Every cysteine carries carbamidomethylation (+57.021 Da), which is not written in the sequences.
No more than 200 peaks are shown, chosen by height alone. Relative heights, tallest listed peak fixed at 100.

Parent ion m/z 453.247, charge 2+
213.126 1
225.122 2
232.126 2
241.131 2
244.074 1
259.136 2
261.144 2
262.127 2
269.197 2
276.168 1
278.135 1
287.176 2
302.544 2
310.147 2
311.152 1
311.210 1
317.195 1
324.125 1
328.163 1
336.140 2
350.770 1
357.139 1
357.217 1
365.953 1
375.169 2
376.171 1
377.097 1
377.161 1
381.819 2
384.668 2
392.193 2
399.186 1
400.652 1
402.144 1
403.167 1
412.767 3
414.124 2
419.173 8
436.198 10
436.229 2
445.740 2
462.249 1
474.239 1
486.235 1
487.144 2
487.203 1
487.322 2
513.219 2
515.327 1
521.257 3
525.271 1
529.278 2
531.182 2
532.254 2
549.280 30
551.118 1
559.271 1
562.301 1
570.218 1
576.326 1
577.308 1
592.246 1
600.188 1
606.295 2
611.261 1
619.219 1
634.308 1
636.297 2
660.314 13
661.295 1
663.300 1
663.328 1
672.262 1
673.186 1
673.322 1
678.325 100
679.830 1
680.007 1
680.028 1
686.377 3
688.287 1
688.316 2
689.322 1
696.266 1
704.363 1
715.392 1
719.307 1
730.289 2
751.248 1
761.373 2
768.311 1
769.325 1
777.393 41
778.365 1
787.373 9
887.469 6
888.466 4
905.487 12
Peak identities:
y2-NH3+ 259.136
y2+ 276.168
b3+ 357.217
int ICT 375.169
int ICT isotope 376.171
int EIC 403.167
y3-NH3+ 419.173
y3+ 436.198
y4-NH3+ 532.254
y4+ 549.280
y5-H2O+ 660.314
y5-NH3+ 661.295
y5+ 678.325
y6+ 777.393
p+ 905.487
Peptide candidates:
1) KVEICTR, secure, 99%
Chemical formula: C37H68N12O12S | Theoretical neutral mass: 904.4800 Da | Cleavages seen: 5 of 6 | Source protein: Methionine synthase (CCNA_02221, A0A0H3CA50) | Organism: Caulobacter vibrioides | Measured neutral mass: 904.479 Da | Order not shown by the fragments: T6-R7

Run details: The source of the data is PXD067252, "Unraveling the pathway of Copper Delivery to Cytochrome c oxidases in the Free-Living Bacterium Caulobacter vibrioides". Sample: Caulobacter vibrioides NA1000. Sample details: strain: NA1000; material: whole cells. Proteins were cut into peptides with trypsin. Instrument for these spectra: timsTOF Pro.